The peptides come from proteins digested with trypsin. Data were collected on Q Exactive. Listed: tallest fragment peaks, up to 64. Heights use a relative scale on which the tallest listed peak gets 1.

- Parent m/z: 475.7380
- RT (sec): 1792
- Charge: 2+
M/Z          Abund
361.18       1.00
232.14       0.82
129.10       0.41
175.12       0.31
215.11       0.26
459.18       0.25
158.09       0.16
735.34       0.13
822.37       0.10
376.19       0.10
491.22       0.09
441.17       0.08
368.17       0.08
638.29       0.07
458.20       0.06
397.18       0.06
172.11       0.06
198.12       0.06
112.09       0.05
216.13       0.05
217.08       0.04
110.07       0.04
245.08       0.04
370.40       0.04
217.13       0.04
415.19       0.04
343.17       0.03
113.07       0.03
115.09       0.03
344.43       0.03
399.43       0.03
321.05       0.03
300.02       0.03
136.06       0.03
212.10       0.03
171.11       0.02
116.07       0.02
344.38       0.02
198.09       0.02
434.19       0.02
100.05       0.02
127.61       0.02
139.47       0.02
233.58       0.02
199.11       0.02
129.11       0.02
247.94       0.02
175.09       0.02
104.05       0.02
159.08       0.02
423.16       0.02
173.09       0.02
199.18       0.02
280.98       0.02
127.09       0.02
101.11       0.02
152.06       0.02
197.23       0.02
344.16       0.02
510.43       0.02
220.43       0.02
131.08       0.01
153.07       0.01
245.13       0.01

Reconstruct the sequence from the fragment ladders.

With m/z 475.7380 and charge 2+, the precursor has a neutral mass of 949.461 Da.

y series, reading in from the C-terminus, initial value water plus a proton (19.018):
y1 175.12: +156.10 = R
y2 232.14: +57.02 = G
y4 376.19: +144.05 = possibly G + S
y5 491.22: +115.03 = D
y6 638.29: +147.07 = F
y7 735.34: +97.05 = P
y8 822.37: +87.03 = S
What is left from the last y ion to MH+: 128.10 = K

Combined: KSPFD<144.05>GR. These steps give only the mass of each gap.

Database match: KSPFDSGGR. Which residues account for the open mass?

- SG: calculated 144.053, observed 144.05
Calculated mass 949.462 Da; observed 949.461 Da.

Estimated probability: 99%
Peak assignments: y1 175.12, y2 232.14, y4 376.19, y5 491.22, y6 638.29, y7 735.34, y7^2 368.17, y8 822.37, b2 216.13, y1-NH3 158.09, y2-NH3 215.11, b2-H2O 198.12, b2-NH3 199.11, a1 101.11, int PF-CO 217.13, int PF 245.13, immonium R-NH3 112.09, immonium R 129.11